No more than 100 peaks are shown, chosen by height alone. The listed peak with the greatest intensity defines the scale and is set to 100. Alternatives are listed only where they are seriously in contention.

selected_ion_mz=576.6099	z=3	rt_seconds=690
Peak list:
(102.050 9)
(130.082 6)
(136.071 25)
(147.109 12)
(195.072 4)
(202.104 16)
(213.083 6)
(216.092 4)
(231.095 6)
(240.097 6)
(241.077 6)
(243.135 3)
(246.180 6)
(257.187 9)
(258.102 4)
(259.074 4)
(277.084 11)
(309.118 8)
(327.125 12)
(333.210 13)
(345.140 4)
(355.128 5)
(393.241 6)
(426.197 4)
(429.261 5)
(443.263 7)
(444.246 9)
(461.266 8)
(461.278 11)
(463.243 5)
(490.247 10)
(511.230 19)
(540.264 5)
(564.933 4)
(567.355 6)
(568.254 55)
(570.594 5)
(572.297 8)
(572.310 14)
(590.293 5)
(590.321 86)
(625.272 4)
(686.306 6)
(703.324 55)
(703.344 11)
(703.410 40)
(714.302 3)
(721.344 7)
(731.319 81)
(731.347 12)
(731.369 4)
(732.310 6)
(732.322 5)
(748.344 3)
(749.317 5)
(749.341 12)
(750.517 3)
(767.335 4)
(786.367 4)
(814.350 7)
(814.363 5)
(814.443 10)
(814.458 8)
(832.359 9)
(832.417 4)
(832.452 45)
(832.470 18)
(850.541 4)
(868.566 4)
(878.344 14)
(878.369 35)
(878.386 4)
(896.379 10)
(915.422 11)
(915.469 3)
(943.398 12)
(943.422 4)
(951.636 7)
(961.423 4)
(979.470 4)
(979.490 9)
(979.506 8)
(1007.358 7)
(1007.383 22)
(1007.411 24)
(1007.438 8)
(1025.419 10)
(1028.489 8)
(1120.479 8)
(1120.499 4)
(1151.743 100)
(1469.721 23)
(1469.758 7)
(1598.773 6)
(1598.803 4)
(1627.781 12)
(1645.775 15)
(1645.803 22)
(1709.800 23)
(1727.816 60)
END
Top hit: EENRGYM(ox)EIEQSVK
Confidence: near certain
Molecular formula: C71H114N20O28S
Mass error: +14.3 ppm
Explained intensity: 50%
Bonds covered: 10 of 13
Precursor neutral mass: 1726.808 Da
Assignments: y1-NH3 at 130.082; y1 at 147.109; a2 at 231.095; b2-H2O at 241.077; int(EI) at 243.135; y2 at 246.180; int(M(ox)E-H2O) at 259.074; int(M(ox)E) at 277.084; y3 at 333.210; a3 at 345.140; b3-H2O at 355.128; y4-H2O at 443.263; y4-NH3 at 444.246; y4 at 461.266; y8²⁺ at 490.247; b4-H2O at 511.230; b5-H2O at 568.254; precursor-H2O³⁺ at 570.594; y5-H2O at 572.310; y5 at 590.321; b10-H2O²⁺ at 625.272; y6 at 703.410; a6 at 721.344; b6-H2O at 731.319; b6-NH3 at 732.310; b6 at 749.317; y7-H2O at 814.443; b7-CH4SO at 832.359; y7 at 832.452; b7-H2O at 878.344; b7 at 896.379; b8-CH4SO at 961.423; y8 at 979.470; b8-H2O at 1007.383; b8 at 1025.419; b9-H2O at 1120.479; y12 at 1469.721; y13 at 1598.773; precursor at 1727.816

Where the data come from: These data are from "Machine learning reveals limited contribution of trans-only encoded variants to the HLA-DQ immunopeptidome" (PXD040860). The sample comes from Homo sapiens. The experiment did not involve protease digestion of the sample. What were the spectra measured on? TripleTOF 5600.